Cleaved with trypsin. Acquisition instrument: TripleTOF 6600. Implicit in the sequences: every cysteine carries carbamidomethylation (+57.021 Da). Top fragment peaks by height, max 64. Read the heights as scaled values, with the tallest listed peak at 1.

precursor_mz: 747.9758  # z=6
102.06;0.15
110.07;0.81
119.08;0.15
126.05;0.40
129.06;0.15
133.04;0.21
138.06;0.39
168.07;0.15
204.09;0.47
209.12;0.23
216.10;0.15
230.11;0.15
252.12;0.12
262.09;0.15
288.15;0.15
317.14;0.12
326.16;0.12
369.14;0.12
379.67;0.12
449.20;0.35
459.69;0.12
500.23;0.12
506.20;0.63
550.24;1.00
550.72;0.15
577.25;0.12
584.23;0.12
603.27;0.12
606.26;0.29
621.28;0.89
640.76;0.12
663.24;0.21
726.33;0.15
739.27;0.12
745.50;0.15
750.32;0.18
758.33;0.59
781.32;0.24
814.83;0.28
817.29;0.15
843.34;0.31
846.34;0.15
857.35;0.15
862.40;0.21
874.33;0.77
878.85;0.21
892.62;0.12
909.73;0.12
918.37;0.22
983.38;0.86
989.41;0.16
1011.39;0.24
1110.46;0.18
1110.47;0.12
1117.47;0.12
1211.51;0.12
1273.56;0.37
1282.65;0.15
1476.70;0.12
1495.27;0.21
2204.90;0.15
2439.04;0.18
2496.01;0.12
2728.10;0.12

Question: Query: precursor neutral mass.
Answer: 4481.811 Da. Working: subtract the proton mass 1.00728 from the m/z, then multiply by 6.

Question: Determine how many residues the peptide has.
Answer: Residues: 40.

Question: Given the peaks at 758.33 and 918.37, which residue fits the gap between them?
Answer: gap=160.04; residue=cysteine (C) with carbamidomethylation; residue mass=160.03

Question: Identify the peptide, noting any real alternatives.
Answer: RCECGPGGHVTCQEGAACGPHEECRLEDGVQACHATGCGR - confident

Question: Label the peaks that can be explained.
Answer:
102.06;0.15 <imm E>
110.07;0.81 <imm H>
119.08;0.15 <?>
126.05;0.40 <?>
129.06;0.15 <?>
133.04;0.21 <imm C(cam)>
138.06;0.39 <?>
168.07;0.15 <?>
204.09;0.47 <?>
209.12;0.23 <?>
216.10;0.15 <?>
230.11;0.15 <?>
252.12;0.12 <?>
262.09;0.15 <internal TC>
288.15;0.15 <?>
317.14;0.12 <b2>
326.16;0.12 <?>
369.14;0.12 <?>
379.67;0.12 <y7^2+>
449.20;0.35 <y4>
459.69;0.12 <y8^2+>
500.23;0.12 <?>
506.20;0.63 <b9^2+>
550.24;1.00 <y5>
550.72;0.15 <y10-NH3^2+>
577.25;0.12 <?>
584.23;0.12 <?>
603.27;0.12 <y6-H2O>
606.26;0.29 <b11^2+>
621.28;0.89 <y6>
640.76;0.12 <?>
663.24;0.21 <b5>
726.33;0.15 <?>
739.27;0.12 <?>
745.50;0.15 <?>
750.32;0.18 <y14-H2O^2+>
758.33;0.59 <y7>
781.32;0.24 <y20^3+>
814.83;0.28 <b14^2+>
817.29;0.15 <b7>
843.34;0.31 <b15^2+>
846.34;0.15 <b23^3+>
857.35;0.15 <?>
862.40;0.21 <?>
874.33;0.77 <b8>
878.85;0.21 <b16^2+>
892.62;0.12 <?>
909.73;0.12 <y24^3+>
918.37;0.22 <y8>
983.38;0.86 <?>
989.41;0.16 <y9>
1011.39;0.24 <b9>
1110.46;0.18 <b10>
1110.47;0.12 <?>
1117.47;0.12 <y10>
1211.51;0.12 <b11>
1273.56;0.37 <y12>
1282.65;0.15 <?>
1476.70;0.12 <?>
1495.27;0.21 <?>
2204.90;0.15 <y19>
2439.04;0.18 <y21>
2496.01;0.12 <y22>
2728.10;0.12 <?>

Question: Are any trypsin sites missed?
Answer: Yes: after R1 and R25 (2 in all).